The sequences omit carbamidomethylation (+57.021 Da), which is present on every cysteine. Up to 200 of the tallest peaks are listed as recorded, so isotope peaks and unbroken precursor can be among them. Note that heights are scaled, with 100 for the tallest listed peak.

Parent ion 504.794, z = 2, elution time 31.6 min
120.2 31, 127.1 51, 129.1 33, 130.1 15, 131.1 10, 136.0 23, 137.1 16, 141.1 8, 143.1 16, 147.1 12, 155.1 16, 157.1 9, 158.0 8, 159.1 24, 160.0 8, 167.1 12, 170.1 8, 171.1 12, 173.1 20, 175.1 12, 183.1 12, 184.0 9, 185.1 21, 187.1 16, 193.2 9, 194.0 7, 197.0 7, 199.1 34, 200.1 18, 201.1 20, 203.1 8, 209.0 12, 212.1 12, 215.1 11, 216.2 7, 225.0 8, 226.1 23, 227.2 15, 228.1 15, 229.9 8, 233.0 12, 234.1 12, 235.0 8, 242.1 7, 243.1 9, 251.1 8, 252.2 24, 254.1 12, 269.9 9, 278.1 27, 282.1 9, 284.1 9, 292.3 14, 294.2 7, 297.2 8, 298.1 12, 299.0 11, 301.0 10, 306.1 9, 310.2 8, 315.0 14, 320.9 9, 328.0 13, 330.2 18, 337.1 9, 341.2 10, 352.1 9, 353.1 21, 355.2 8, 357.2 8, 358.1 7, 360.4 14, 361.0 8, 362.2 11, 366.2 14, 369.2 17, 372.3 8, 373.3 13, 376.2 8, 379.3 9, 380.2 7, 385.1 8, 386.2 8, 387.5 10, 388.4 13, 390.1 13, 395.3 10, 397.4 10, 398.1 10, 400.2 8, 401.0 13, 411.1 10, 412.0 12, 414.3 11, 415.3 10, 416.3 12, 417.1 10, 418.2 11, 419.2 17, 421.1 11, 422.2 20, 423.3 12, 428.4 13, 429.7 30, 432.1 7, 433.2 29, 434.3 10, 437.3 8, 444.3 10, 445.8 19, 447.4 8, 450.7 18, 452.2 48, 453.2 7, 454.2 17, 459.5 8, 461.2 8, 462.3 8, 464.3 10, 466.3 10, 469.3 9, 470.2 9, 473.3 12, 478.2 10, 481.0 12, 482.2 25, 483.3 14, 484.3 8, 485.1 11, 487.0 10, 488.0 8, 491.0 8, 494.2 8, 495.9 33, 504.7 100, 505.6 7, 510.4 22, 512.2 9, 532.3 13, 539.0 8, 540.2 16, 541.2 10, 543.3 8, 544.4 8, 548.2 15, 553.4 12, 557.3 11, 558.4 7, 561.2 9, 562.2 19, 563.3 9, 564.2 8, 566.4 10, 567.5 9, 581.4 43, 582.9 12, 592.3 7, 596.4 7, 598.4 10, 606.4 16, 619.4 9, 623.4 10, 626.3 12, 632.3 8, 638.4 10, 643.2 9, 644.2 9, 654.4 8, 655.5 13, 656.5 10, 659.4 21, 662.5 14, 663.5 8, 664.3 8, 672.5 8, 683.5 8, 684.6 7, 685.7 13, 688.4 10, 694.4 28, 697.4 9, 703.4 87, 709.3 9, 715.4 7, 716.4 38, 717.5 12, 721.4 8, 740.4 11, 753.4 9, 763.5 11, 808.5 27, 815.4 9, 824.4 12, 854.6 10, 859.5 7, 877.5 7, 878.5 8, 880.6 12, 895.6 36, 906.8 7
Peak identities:
  155.1 y1 +K[Label:13C(6)15N(2)]
  252.2 y2 +P
  482.2 y4 +ET
  581.4 y5 +V
  694.4 y6 +L
  808.5 y7 +N
  895.6 y8 +S
  201.1 b2 +LS
  428.4 b4 +NL
  854.6 b8
  183.1 b2-H2O
  297.2 b3-H2O
  638.4 b6-H2O
  173.1 a2
  495.9 precursor-H2O²⁺
Peptide call: LSNLVETPK[Label:13C(6)15N(2)] 0.99
Elemental formula: C38[13C]6H77N9[15N]2O15
Theoretical neutral mass: 1007.5743 Da
Matched intensity: 12%
Bonds covered: 7 of 8
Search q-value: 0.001
Protein match: Histone lysine demethylase PHF8 (PHF8, Q9UPP1)
Organism: Homo sapiens
Measured neutral mass: 1007.573 Da

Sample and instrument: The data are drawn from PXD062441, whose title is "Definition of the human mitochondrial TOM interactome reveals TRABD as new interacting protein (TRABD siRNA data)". The sample originates from Homo sapiens. The sample: strain: HEK293 Flp-In T-REx; material: whole cell lysate; medium: SILAC DMEM high glucose with 10% dialyzed FBS; time: 72 h after siRNA transfection; silac mix: TRABD siRNA versus non-targeting siRNA. The proteins were cleaved with trypsin. Note that the data were acquired on Orbitrap Ascend with HCD fragmentation. Fragment masses are of low resolution, good to about 0.5 m/z.